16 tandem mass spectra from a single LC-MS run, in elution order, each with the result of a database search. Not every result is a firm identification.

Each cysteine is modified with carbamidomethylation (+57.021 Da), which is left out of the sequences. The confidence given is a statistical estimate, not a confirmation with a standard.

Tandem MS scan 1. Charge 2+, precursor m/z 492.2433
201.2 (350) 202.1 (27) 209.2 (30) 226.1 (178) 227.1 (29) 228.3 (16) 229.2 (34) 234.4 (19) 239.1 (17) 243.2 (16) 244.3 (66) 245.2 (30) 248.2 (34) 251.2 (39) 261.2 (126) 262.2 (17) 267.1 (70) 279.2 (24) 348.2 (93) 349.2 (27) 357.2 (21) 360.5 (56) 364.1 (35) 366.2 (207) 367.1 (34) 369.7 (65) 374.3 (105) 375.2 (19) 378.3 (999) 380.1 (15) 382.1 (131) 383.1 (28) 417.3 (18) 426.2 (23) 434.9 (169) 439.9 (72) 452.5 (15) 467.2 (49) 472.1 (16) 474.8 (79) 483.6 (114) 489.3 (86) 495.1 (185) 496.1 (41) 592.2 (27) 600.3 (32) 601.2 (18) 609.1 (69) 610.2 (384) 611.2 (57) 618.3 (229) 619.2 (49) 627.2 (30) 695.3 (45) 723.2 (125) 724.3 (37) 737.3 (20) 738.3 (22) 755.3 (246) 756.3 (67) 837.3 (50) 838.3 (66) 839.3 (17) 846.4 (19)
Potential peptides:
* DIHEDINK (0.99)
Formula: C41H66N12O16; Cleavages seen: 7 of 7; Protein's organism: Bacillus subtilis
Peak labels:
y6^2	378.3
b5	610.2
a2	201.2
y6	755.3
y5	618.3
b3	366.2
b4	495.1
y7^2	434.9
y2	261.2
b6	723.2
y3	374.3
b3-H2O	348.2
y4	489.3
y6+i	756.3
b5+i	611.2
b7	837.3
y5+i	619.2
b4+i	496.1
b6+i	724.3
b3+i	367.1
b2	229.2
y5-H2O	600.3
b5-H2O	592.2
y6-NH3	738.3
y3-NH3	357.2
y3+i	375.2

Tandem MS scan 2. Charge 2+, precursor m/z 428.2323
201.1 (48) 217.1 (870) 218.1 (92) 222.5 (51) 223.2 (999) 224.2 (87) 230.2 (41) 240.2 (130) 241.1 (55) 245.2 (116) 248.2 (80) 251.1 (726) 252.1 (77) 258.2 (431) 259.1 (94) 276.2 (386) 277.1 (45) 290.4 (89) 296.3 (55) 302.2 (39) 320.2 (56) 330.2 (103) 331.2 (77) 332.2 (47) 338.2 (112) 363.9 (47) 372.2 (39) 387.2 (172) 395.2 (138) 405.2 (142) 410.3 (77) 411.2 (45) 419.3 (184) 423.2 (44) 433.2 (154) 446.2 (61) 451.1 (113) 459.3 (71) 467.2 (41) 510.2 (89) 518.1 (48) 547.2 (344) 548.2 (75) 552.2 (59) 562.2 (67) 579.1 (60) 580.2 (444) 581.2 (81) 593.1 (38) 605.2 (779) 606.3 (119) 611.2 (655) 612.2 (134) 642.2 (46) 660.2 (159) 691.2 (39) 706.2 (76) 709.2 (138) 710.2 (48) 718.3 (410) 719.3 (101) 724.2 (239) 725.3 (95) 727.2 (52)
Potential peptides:
* HISIEEK (0.95)
Formula: C37H62N10O13; Cleavages seen: 6 of 6; Protein's organism: Bacillus subtilis
Peak labels:
a2	223.2
y5	605.2
b2	251.1
b5	580.2
y6	718.3
y2	276.2
p-H2O^2	419.3
b4-H2O	433.2
y3	405.2
b6	709.2
y5+i	606.3
b4	451.1
b3	338.2
y6+i	719.3
b5+i	581.2
b5-H2O	562.2
a5	552.2
b3-H2O	320.2
b6+i	710.2
y4	518.1
b6-H2O	691.2

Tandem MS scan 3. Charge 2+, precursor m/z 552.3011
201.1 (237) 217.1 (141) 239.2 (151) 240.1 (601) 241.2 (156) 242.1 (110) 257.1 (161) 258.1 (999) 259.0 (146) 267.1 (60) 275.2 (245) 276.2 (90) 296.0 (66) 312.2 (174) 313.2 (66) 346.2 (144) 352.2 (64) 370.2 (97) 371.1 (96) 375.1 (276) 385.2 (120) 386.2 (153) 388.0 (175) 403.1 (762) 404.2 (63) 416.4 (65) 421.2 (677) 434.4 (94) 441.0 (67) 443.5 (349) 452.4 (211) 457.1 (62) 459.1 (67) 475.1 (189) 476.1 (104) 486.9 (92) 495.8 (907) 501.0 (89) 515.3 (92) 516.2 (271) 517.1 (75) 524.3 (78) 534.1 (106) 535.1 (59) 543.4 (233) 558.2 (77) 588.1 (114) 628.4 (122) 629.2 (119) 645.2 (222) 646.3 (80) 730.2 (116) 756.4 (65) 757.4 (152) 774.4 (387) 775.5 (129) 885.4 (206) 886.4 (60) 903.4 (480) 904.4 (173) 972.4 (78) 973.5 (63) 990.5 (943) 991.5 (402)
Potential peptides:
* IDTKEELQK (0.95)
Formula: C47H82N12O18; Cleavages seen: 3 of 8; Protein's organism: Bacillus subtilis
Peak labels:
y2-NH3	258.1
y8	990.5
y8^2	495.8
y8+i	991.5
y6	774.4
y2	275.2
a2	201.1
p-H2O^2	543.4
y3 or y6^2	388.0
b3-H2O	312.2
y2-H2O	257.1
y6-NH3	757.4
y6+i	775.5
y5-H2O	628.4
y3-H2O	370.2
y8-H2O	972.4
y6-H2O	756.4

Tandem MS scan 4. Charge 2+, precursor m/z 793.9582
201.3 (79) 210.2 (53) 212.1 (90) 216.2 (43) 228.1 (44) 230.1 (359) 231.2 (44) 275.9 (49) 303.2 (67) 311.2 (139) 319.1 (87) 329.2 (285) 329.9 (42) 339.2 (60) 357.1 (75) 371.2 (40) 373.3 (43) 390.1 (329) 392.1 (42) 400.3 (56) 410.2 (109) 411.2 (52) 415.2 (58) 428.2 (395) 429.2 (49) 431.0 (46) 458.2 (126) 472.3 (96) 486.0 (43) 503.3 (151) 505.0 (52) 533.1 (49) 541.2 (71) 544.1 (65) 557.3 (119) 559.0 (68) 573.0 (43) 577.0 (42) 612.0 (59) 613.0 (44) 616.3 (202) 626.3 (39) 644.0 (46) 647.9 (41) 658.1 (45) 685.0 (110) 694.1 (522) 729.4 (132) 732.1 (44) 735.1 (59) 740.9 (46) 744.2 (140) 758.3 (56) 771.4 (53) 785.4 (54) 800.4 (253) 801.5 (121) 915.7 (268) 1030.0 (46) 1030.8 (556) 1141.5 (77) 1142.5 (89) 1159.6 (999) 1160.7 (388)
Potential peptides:
* VTKVEDDALILSKR (0.99)
Formula: C69H123N19O23; Cleavages seen: 11 of 13; Protein's organism: Bacillus subtilis
Peak labels:
y10	1159.6
y9	1030.8
y12^2	694.1
b4	428.2
y10+i	1160.7
y3	390.1
b3	329.2
y8	915.7
y7	800.4
y5	616.3
y4	503.3
b3-H2O	311.2
y6	729.4
y8^2	458.2
y7+i	801.5
b5	557.3
y12-H2O^2	685.0
b4-H2O	410.2
y10-NH3	1142.5
y10-H2O	1141.5
y2	303.2
a4	400.3
b4+i	429.2

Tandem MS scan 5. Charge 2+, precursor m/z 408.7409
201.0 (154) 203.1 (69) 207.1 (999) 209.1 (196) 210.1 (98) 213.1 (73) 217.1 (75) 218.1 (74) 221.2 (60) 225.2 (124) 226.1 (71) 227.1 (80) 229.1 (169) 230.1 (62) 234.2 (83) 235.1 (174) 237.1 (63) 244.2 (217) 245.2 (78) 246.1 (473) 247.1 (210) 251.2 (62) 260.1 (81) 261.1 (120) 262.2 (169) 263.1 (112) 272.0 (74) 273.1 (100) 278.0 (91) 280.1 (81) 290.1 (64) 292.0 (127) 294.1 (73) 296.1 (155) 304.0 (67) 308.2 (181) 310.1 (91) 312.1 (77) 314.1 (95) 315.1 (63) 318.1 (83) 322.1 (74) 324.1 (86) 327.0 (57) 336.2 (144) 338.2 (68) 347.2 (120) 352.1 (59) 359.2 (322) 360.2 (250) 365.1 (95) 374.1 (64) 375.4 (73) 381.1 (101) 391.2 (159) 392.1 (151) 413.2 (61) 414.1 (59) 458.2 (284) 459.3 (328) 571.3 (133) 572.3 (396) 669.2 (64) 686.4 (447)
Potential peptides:
* MNIVLAR (0.90)
Formula: C35H65N11O9S; Cleavages seen: 2 of 6; Protein's organism: Bacillus subtilis
Peak labels:
y2	246.1
y3	359.2
b4 or y4	458.2
b2-NH3 or y2-NH3	229.1
b5 or y5	571.3

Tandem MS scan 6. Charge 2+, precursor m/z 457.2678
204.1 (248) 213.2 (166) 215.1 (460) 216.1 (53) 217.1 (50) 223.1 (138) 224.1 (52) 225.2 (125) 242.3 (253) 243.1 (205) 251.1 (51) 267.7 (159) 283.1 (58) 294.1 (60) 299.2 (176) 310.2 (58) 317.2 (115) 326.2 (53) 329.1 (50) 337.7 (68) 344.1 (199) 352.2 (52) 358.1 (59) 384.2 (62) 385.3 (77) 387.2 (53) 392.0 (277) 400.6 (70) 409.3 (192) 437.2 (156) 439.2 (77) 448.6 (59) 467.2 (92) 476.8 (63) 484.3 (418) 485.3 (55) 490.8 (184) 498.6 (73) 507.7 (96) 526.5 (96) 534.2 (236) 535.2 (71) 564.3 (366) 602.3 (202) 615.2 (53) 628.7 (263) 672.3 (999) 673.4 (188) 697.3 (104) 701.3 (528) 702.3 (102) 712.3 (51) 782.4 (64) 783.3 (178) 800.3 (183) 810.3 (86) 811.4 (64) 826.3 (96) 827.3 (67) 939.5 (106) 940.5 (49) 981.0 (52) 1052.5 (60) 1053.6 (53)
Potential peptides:
* IQGMPVIR (0.90)
Formula: C40H72N12O10S; Cleavages seen: 5 of 7; Protein's organism: Bacillus subtilis
Peak labels:
y6	672.3
y4	484.3
b2	242.3
y6+i	673.4
y7	800.3
b3	299.2
b2-NH3	225.2
y7-H2O	782.4
y4+i	485.3
y3	387.2

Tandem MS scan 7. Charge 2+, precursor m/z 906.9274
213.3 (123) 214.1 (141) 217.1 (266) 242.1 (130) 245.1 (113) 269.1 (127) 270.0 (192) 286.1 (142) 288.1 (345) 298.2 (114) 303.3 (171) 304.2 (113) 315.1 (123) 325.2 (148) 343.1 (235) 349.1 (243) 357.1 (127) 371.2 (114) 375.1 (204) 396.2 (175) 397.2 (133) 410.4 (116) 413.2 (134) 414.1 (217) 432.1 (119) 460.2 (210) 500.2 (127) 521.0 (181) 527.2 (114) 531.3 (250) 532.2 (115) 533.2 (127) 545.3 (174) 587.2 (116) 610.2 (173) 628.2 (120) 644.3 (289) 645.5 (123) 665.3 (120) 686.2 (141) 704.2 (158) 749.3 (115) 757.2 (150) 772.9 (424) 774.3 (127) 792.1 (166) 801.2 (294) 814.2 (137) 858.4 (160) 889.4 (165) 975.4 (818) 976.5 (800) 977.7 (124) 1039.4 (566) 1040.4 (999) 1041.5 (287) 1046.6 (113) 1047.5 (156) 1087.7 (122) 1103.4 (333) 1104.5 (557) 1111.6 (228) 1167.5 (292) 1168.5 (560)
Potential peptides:
* GSSEALTGAPEGFM[Oxidation]ISSR (0.90)
Formula: C75H121N21O29S; Cleavages seen: 5 of 17; Protein's organism: Bacillus subtilis
Peak labels:
y9	1039.4
y11	1167.5
y3	349.1
b4-H2O	343.1
b5-H2O	414.1
b6	545.3
b3-H2O	214.1
b9	774.3
b7-H2O	628.2
b5	432.1
b6-H2O	527.2
y2-NH3	245.1

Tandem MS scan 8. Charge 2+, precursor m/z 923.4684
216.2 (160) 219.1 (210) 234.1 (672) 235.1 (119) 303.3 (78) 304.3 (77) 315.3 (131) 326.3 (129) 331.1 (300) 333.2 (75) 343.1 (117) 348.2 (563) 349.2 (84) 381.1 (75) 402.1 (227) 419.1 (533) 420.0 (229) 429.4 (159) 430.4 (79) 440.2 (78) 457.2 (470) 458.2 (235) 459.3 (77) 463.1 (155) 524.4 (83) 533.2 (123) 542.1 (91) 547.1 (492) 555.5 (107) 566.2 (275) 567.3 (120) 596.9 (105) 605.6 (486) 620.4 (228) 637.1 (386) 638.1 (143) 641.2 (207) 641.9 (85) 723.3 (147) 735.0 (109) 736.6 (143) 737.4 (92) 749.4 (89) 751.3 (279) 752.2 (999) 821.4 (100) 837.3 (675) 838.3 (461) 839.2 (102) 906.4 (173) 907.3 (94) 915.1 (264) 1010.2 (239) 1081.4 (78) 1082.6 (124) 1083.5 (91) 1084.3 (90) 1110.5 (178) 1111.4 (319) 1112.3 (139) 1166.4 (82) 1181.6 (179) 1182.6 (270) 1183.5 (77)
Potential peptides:
* RSVNPPADSWVAFANSK (0.99)
Formula: C82H124N24O25; Cleavages seen: 9 of 16; Protein's organism: Bacillus subtilis
Peak labels:
y14^2	752.2
b8	837.3
y2	234.1
y3	348.2
y4	419.1
b4	457.2
b8+i	838.3
y6	637.1
y3-NH3	331.1
y5	566.2
y4-NH3	402.1
a11	1181.6
b10	1110.5
b9-H2O	906.4
y6+i	638.1
a3	315.3
y5+i	567.3
b3	343.1
b4-NH3	440.2

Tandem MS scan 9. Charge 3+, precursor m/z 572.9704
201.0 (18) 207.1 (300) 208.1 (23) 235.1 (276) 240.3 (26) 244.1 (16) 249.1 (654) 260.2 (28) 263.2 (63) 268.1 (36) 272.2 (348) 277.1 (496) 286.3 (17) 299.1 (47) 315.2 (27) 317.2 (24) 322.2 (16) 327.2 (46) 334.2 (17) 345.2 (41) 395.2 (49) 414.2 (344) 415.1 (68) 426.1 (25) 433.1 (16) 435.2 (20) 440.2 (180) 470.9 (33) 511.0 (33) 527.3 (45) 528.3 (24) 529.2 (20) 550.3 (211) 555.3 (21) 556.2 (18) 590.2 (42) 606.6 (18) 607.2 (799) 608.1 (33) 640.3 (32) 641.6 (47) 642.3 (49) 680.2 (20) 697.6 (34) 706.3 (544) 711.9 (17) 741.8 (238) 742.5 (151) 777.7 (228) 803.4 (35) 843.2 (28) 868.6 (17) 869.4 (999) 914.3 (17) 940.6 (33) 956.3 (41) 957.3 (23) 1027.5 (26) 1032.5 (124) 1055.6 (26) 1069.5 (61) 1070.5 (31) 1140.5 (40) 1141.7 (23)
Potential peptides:
* YAAENLDHYLIPGIK (0.99)
Formula: C80H121N19O23; Cleavages seen: 12 of 14; Protein's organism: Bacillus subtilis
Peak labels:
y12^2	706.3
y4	414.2
a2	207.1
b2	235.1
y13^2	741.8
y14^2	777.7
y4+i	415.1
y3-H2O	299.1
y5	527.3
y7	803.4
y8^2	470.9
y8	940.6
y6	640.3
y2	260.2
y9	1055.6
y3	317.2
b4	435.2
b8	914.3

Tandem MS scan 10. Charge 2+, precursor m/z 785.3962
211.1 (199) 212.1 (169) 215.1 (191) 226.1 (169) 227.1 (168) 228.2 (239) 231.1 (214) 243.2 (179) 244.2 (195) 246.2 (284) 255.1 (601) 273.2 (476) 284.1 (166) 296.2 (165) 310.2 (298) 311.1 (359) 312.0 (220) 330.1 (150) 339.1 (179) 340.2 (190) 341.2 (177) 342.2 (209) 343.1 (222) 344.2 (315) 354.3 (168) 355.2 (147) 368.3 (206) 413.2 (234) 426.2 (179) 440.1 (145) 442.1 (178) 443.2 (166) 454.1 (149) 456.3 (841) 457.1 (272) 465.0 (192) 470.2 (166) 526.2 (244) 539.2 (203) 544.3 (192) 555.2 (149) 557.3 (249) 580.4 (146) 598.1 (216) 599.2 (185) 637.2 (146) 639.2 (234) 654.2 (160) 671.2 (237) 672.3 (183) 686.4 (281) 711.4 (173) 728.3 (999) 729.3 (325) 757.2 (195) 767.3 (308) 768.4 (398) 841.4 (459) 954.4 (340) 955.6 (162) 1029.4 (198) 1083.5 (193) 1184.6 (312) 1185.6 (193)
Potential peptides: none found

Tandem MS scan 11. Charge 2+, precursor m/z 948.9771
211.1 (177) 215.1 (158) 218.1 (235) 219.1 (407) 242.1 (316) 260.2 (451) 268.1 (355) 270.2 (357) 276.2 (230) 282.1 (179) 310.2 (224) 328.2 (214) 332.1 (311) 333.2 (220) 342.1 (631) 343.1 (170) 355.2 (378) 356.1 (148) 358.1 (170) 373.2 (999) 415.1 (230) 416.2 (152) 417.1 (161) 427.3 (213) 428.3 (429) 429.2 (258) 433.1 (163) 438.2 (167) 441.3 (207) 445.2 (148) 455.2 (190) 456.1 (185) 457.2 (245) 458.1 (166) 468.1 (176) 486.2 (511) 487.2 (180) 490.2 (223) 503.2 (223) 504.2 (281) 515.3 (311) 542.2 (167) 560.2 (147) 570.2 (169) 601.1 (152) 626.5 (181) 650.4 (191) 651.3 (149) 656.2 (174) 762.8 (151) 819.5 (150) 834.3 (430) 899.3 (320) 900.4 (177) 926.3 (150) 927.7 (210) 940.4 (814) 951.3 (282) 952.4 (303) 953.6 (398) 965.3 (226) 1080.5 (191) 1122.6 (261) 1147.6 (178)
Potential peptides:
* SMITALGTGIGEDFNLEK with an M+1 precursor (0.85)
* something else (0.15)
Formula: C82H134N20O29S; Cleavages seen: 8 of 17
Peak labels:
p-NH3^2	940.4
b5-H2O	486.2
b2	219.1
b3	332.1
y8	951.3
b5	504.2
y2	276.2
b4-H2O	415.1
y4	503.2
y5	650.4
b5-H2O+i	487.2
b4	433.1

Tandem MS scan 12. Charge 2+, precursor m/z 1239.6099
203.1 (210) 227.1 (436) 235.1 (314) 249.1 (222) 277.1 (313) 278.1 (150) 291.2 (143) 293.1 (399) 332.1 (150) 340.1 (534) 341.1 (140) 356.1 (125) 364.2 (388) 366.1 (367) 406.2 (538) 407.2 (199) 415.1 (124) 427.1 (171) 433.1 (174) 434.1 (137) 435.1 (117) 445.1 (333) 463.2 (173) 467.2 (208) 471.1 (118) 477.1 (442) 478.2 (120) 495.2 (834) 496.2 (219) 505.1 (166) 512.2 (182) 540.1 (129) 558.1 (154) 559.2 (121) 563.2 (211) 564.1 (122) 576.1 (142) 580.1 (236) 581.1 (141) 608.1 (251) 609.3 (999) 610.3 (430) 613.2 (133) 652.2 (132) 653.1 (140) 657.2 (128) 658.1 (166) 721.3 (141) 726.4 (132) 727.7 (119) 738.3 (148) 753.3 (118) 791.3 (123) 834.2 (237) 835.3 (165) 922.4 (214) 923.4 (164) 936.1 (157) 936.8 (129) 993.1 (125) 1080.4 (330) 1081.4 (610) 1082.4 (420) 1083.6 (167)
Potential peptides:
* MAYELPELPYAYDALEPHIDK (0.90)
Formula: C115H168N24O35S; Cleavages seen: 9 of 20; Protein's organism: Bacillus subtilis
Peak labels:
y5	609.3
b4	495.2
b4-H2O	477.1
y5+i	610.3
b3	366.1
b5	608.1
b7	834.2
a5	580.1
b4+i	496.2
y8	922.4
b2	203.1
a4	467.2
y4	512.2
y16^2	936.1
y6	738.3
y6-NH3	721.3
b4-H2O+i	478.2

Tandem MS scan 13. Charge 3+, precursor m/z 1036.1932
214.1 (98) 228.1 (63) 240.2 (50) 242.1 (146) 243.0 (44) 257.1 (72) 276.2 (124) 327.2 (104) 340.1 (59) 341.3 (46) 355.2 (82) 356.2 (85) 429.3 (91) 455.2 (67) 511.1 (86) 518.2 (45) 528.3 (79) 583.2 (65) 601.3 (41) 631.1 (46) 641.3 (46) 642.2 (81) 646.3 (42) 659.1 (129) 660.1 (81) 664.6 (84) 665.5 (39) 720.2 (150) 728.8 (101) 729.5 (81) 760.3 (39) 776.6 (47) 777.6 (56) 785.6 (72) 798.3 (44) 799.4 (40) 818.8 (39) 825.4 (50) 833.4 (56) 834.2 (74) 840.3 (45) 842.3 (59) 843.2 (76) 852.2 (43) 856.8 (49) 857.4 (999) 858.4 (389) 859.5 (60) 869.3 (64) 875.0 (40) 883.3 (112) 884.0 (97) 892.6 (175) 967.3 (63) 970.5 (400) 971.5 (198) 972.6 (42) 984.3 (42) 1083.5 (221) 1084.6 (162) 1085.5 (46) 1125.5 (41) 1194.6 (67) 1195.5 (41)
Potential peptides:
* QDFHMPIDSEQQINVIQIIPNQLETR (0.99)
Formula: C135H216N38O44S; Cleavages seen: 15 of 25; Protein's organism: Bacillus subtilis
Peak labels:
y7	857.4
y8	970.5
y7+i	858.4
y9	1083.5
y8+i	971.5
y9+i	1084.6
b5	659.1
y2	276.2
b15-H2O^2 or b15-NH3^2	883.3
b12^2	728.8
y7^2	429.3
b4-NH3	511.1
b11^2	664.6
b5-NH3	642.2
b4	528.3
b13^2	785.6
y10-NH3	1194.6
b7	869.3
b8-NH3	967.3
b14^2	842.3
b5-H2O	641.3
y4	518.2
b7-NH3	852.2
b8	984.3
y5	646.3
y10-NH3+i	1195.5
b19^2	1125.5
y6	760.3

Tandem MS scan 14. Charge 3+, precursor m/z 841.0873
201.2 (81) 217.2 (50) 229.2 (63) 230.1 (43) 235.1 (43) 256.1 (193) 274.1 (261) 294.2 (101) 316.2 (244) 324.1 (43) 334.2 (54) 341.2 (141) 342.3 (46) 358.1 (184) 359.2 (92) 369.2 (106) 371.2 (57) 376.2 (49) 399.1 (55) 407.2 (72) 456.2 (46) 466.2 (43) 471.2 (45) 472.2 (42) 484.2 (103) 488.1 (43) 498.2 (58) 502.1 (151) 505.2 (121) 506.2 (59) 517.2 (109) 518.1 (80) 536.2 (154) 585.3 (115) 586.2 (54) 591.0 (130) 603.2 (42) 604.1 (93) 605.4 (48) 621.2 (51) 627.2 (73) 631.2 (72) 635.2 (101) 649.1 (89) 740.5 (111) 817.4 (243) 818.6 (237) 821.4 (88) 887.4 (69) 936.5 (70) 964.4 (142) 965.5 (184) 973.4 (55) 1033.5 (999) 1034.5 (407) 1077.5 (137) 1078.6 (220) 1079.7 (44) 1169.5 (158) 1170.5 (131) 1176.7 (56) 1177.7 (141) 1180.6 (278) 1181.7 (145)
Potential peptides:
* LENDLPQLCGLVPVSFDFSTNR (0.60)
* something else (0.40)
Peak labels:
y10	1169.5
y10+i	1170.5
b5	585.3
y11^2	635.2
y8	973.4
b5+i	586.2

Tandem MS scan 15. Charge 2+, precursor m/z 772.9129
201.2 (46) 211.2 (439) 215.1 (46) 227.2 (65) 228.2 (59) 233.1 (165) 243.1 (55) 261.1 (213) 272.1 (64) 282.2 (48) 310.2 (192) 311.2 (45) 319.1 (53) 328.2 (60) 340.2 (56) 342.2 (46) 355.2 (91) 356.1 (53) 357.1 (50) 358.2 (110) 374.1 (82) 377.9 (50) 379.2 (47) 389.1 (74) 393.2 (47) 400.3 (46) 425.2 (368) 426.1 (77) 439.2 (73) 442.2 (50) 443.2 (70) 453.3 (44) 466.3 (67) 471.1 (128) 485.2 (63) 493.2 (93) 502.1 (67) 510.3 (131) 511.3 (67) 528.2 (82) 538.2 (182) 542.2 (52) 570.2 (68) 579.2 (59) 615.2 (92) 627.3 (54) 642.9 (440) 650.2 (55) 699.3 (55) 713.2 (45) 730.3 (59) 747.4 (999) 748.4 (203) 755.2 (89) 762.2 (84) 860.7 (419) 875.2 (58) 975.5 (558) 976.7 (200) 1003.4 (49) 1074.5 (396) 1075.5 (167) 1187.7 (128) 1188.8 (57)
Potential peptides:
* MEPLVDLPALFSGR (0.99)
Formula: C70H113N17O20S; Cleavages seen: 10 of 13; Protein's organism: Bacillus subtilis
Peak labels:
y7	747.4
y9	975.5
y12^2	642.9
y8	860.7
y10	1074.5
b2	261.1
y7+i	748.4
y9+i	976.7
y10^2	538.2
y10+i	1075.5
a2	233.1
b4	471.1
y11	1187.7
b3	358.2
y7^2	374.1
a4	443.2
b5	570.2
y4	466.3
y5	579.2
y7-NH3	730.3
y11+i	1188.8
b3-H2O	340.2
y6	650.2
b2-H2O	243.1
y3	319.1
a5	542.2
y2-NH3	215.1
b4-H2O	453.3

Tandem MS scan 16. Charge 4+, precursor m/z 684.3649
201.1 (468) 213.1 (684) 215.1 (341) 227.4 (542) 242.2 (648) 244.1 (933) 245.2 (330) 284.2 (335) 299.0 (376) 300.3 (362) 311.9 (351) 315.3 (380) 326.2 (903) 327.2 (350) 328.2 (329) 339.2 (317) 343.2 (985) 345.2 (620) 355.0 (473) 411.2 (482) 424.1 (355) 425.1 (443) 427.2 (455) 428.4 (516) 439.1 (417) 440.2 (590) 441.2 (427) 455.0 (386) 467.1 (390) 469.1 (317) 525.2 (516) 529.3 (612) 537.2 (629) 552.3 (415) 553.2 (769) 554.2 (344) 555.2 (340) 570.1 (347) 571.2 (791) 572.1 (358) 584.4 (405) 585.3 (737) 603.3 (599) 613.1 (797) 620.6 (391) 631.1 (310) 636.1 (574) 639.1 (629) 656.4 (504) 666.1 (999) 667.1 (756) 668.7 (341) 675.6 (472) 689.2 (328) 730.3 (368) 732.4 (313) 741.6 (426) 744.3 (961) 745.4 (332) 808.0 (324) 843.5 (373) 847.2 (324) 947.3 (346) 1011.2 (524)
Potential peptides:
* IQGIGAGFVPDILNTEVYDEIFPVK (0.90)
Formula: C128H196N28O38; Cleavages seen: 8 of 24; Protein's organism: Bacillus subtilis
Peak labels:
y3	343.2
b8	744.3
b2	242.2
y5	603.3
b3	299.0
b9	843.5
b8+i	745.4
b5	469.1
y6	732.4

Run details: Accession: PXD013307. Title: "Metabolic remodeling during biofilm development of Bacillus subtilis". Sample species: Bacillus subtilis subsp. subtilis NCIB 3610 = ATCC 6051 = DSM 10. Proteolysis: trypsin. The fragments were produced by HCD. MS2 resolution: low (0.5 m/z tolerance).